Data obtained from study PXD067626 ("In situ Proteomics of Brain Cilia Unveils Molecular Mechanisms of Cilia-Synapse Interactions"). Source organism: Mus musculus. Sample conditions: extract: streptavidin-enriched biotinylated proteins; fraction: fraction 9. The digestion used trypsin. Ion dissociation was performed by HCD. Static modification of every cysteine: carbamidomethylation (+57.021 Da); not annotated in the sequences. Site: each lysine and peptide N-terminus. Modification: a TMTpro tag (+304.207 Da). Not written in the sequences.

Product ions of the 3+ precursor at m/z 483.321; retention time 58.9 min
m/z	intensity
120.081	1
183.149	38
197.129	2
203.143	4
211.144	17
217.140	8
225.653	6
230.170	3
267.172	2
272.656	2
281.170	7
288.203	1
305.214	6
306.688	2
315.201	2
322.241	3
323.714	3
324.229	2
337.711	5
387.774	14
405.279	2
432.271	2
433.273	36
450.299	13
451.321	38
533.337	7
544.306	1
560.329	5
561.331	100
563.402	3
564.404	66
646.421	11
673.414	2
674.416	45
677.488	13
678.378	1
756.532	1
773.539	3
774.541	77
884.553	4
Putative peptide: QQIPILK [99%]
Modified residues: only the fixed ones
Calculated mass: 1446.9419 Da
Cleavages seen: 6 of 6
Source protein: Omega-amidase NIT2 (Nit2, Q9JHW2)
Location: 256-262
Species: Mus musculus
Precursor neutral mass: 1446.941 Da
Residues the ladder does not order: none
Peak labels: 451.32 y1, 564.40 y2, 677.49 y3, 774.54 y4, 387.77 y4²⁺, 433.27 b1, 561.33 b2, 674.42 b3, 884.55 b5, 756.53 y4-H2O, 544.31 b2-NH3, 405.28 a1, 533.34 a2, 646.42 a3, 183.15 internal-IP-CO, 211.14 internal-IP, 324.23 internal-IPI, 305.21 whole tag